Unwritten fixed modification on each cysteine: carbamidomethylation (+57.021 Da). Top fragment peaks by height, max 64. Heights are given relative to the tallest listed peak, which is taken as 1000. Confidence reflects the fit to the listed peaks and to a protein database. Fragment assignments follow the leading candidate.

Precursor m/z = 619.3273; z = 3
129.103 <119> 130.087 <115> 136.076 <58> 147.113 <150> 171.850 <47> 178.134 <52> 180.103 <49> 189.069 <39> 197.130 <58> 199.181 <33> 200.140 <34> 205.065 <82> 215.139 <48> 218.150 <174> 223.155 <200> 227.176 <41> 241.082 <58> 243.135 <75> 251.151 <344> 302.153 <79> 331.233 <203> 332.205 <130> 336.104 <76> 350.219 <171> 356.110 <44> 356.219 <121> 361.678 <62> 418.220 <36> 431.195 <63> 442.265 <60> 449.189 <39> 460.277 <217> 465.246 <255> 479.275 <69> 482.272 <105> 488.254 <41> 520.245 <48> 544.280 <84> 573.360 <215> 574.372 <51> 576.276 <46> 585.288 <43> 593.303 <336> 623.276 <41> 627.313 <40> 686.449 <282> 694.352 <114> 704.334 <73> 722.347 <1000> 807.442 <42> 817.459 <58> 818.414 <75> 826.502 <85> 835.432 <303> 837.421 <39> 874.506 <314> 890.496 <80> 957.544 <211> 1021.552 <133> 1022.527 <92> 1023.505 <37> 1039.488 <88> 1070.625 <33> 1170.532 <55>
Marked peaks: 722.347 b6, 251.151 b2, 593.303 b5, 874.506 y8, 835.432 b7, 686.449 y6, 465.246 b4, 460.277 y4, 573.360 y5, 957.544 y9-64, 331.233 y3, 223.155 a2, 218.150 y2, 350.219 b3, 147.113 y1, 1021.552 y9, 332.205 b3-18, 356.219 internal LIE, 129.103 y1-18, 130.087 y1-17, 694.352 a6, 1039.488 b9, 205.065 internal M(ox)G, 302.153 internal GML, 336.104 internal M(ox)GM, 243.135 internal EL, 704.334 b6-18, 361.678 b6^2, 442.265 y4-18, 1170.532 b10, 215.139 internal EL-28, 520.245 b9^2, 576.276 b5-17, 227.176 internal LI, 189.069 internal GM, 449.189 internal LM(ox)GM, 418.220 b7^2, 200.140 y2-18, 1070.625 y10-64, 199.181 internal LI-28
Leading candidate: HLVDQELM(ox)GMLIELAK (secure, 98%)
Modifications: oxidation on M8
Intensity explained: 81%
Bonds covered: 14 of 15
Source protein: Glucose-6-phosphate isomerase (M513_06373, A0A085M671)
Protein's organism: Trichuris suis
Measured neutral mass: 1854.960 Da

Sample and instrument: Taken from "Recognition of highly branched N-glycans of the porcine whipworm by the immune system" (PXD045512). Sample source (organism): Trichuris suis. The study characterises N-glycans of the porcine whipworm Trichuris suis and tests their recognition by lectins, C-reactive protein and infected pig sera using a natural glycan microarray. The deposited LC-MS/MS run is a proteomic identification of a selected SDS-PAGE gel band from worm material. SDS-PAGE band excised, reduced, alkylated, in-gel trypsin digestion; nano-LC on Acclaim PepMap C18 (25 cm) with acetonitrile/formic acid gradient; Q Exactive HF Orbitrap, positive mode, top-10 HCD data-dependent acquisition. Protein digestion was performed with trypsin.